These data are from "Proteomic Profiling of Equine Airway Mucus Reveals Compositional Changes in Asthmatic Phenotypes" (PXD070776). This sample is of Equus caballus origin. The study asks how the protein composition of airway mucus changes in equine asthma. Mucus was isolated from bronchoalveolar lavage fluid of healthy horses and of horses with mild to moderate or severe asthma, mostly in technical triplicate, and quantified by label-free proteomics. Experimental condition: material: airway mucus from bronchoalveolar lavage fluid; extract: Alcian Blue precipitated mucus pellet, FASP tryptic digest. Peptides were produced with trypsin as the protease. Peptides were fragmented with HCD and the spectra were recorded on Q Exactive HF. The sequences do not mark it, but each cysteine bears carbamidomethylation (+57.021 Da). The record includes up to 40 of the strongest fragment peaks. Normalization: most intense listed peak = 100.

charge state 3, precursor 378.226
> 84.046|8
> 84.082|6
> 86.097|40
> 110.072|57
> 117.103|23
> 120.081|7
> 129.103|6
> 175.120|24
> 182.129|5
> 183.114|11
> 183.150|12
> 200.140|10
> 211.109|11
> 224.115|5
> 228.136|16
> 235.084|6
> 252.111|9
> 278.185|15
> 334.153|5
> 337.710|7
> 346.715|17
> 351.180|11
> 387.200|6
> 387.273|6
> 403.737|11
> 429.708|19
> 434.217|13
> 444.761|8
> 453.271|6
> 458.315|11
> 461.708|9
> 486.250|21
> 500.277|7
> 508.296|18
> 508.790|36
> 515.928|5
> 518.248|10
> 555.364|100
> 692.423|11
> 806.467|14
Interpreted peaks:
175.120  y1+ +R
387.273  y3+ +VL
458.315  y4+ +A
555.364  y5+ +P
278.185  y5++
692.423  y6+ +H
346.715  y6++
806.467  y7+ +N
403.737  y7++
453.271  y8++ +V
228.136  b2+ +VQ
444.761  y8-NH3++
508.790  y9-NH3++
211.109  b2-NH3+
200.140  a2+
224.115  int NH-CO
252.111  int NH
351.180  int VNH
84.046  immonium Q-NH3
86.097  immonium L/I
110.072  immonium H
Hits:
1. VQVNHPAVLR, probability 0.99
PTMs: none
Molecular formula: C50H85N17O13
Matched intensity: 68%
Bond coverage: 7 of 9
From protein: Deoxyribose-phosphate aldolase (DERA, A0A3Q2HI48)
Species: Equus caballus